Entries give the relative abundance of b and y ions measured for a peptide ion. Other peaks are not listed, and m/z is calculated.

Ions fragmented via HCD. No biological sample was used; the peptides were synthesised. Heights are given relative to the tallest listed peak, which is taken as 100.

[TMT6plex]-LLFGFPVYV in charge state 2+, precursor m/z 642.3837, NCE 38
118.086	2	y1
281.150	35	y2
343.254	28	b1
380.218	2	y3
456.338	29	b2
477.271	2	y4
603.407	17	b3
660.428	71	b4
807.497	100	b5
904.549	7	b6
1003.618	14	b7

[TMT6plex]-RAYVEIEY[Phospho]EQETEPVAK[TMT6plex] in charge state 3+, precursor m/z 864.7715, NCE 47
193.639	5	b1++
310.690	9	b3++
322.221	2	y4++
360.224	8	b4++
376.276	69	y1
386.271	24	b1
424.745	65	b5++
447.313	100	y2
457.308	8	b2
481.287	16	b6++
545.808	32	b7++
546.381	23	y3
620.372	11	b3
643.434	52	y4
667.323	3	b8++
719.440	8	b4
731.844	2	b9++
772.477	3	y5
848.483	31	b5
873.524	3	y6
961.567	5	b6
1090.609	9	b7

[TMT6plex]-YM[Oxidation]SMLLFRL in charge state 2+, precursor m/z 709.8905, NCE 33
288.203	18	y2
393.234	82	b1
435.271	18	y3
540.269	21	b2
548.355	21	y4
627.301	11	b3
644.343	100	b8++
661.440	12	y5
758.341	48	b4
792.480	27	y6
871.426	93	b5
879.512	39	y7
984.510	84	b6
1026.547	18	y8
1131.578	23	b7